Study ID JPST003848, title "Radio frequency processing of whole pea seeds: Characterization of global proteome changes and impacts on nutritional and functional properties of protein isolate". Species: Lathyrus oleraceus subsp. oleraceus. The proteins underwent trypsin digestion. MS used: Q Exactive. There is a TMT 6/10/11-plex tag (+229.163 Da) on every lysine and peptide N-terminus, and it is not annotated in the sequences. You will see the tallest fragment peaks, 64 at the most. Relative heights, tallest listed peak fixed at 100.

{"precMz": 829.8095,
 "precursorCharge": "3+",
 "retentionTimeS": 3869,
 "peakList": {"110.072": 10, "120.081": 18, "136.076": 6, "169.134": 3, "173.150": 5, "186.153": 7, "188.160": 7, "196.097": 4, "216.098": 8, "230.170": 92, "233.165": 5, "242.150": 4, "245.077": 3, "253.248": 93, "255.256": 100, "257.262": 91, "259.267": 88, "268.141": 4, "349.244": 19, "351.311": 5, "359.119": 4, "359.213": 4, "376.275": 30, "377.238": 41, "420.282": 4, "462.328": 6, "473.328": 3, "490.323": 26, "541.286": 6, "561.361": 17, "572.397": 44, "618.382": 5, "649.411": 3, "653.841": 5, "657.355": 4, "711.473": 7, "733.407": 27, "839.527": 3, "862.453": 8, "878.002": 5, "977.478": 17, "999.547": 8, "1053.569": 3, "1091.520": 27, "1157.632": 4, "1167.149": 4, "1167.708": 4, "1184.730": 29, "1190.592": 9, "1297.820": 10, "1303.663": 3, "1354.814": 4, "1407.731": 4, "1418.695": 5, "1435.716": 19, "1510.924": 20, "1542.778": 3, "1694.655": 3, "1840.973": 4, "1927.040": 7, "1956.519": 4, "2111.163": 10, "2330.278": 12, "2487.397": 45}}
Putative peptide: FLAGDEDNVISQIQRPVK
Confidence: very high, 99%
Modifications: only the fixed ones; Mass error: +6.7 ppm; Matched intensity: 51%; Cleavages seen: 12 of 17; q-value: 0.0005; Order not fixed by the main ion series: S11-R15, P16-V17
Peak identities: imm F 120.081, intact tag 230.170, internal-LAG 242.150, a1 349.244, internal-EDN 359.119, y1 376.275, b1 377.238, a2 462.328, b2 490.323, b3 561.361, y3 572.397, b4 618.382, y9^2 649.411, y4-NH3 711.473, b5 733.407, y5-NH3 839.527, b6 862.453, y13^2 878.002, b7 977.478, y16^2 999.547, b8 1091.520, y8-NH3 1167.708, y8 1184.730, b9 1190.592, y9 1297.820, b10 1303.663, y11 1510.924, y15 1927.040, y17 2111.163, precursor 2487.397